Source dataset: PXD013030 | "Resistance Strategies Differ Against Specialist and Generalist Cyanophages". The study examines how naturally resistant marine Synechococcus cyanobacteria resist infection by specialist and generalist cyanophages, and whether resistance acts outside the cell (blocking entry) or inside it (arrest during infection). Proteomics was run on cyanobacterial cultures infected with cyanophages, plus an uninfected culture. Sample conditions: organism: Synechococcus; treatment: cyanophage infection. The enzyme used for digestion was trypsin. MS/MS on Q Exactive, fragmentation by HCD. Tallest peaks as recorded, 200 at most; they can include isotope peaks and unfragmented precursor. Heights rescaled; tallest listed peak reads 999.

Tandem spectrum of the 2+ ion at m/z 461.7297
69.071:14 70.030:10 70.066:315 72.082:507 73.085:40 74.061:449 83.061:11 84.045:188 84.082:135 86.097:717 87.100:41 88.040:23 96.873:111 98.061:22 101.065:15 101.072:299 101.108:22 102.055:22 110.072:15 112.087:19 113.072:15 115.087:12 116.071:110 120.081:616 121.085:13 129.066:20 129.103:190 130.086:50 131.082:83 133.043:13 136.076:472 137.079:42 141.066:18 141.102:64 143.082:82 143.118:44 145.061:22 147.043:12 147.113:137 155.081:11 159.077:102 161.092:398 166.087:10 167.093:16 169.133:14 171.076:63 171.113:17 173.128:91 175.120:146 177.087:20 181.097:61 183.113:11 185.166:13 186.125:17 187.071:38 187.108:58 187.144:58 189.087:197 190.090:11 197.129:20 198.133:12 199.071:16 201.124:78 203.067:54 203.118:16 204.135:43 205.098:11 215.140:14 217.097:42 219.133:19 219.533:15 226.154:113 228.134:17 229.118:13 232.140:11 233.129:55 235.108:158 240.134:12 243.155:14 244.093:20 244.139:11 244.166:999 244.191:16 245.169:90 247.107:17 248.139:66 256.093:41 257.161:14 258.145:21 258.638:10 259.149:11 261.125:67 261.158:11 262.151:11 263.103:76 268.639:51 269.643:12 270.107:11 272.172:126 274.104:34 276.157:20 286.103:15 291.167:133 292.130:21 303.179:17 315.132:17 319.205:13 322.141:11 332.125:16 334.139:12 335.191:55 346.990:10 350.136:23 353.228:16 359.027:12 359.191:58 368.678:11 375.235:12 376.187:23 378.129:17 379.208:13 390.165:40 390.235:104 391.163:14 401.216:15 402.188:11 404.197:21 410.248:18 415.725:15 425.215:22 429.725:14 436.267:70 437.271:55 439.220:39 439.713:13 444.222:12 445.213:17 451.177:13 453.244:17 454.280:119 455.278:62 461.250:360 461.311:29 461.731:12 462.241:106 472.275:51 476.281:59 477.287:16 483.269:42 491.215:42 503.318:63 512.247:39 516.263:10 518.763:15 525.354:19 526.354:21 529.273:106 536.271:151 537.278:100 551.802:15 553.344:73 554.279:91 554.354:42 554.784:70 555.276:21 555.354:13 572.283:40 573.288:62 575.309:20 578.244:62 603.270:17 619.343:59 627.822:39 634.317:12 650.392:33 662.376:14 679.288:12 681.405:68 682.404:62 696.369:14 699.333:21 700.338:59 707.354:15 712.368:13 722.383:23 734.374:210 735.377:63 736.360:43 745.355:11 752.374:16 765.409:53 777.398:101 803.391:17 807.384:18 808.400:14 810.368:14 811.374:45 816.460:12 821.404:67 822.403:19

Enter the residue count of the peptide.
8 residues long.

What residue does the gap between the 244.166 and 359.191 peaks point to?
Gap: 115.025 | Match: aspartate (D) | Residue mass: 115.027

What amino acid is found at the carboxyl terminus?
That is lysine (K).

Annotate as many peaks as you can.
147.113: y1 +K; 244.166: y2 +P; 359.191: y3 +D; 472.275: y4 +I; 619.343: y5 +F; 734.374: y6 +N[+0.9840]; 821.404: y7 +S; 189.087: b2 +TS; 451.177: b4 +N[+0.9840]F; 679.288: b6 +ID; 129.103: y1-H2O; 130.086: y1-NH3; 226.154: y2-H2O; 803.391: y7-H2O; 171.076: b2-H2O; 286.103: b3-H2O; 74.061: a1; 161.092: a2; 461.731: p++; 201.124: int. ID-CO; 203.067: int. SN[+0.9840]; 229.118: int. ID; 235.108: int. N[+0.9840]F-CO; 261.158: int. FI; 263.103: int. N[+0.9840]F; 332.125: int. SN[+0.9840]F-H2O; 350.136: int. SN[+0.9840]F; 376.187: int. N[+0.9840]FI; 491.215: int. N[+0.9840]FID; 70.066: P immonium; 84.082: K-NH3 immonium; 86.097: L/I immonium; 88.040: D immonium; 101.108: K immonium; 120.081: F immonium; 87.100: L/I immonium isotope; 121.085: F immonium isotope; 190.090: b2 isotope; 245.169: y2 isotope; 735.377: y6 isotope; 822.403: y7 isotope

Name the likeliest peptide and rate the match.
TSN[+0.9840]FIDPK (very high)

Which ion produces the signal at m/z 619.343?
The peak at m/z 619.343 comes from y5, that is, the last 5 residues (FIDPK), charge 1+.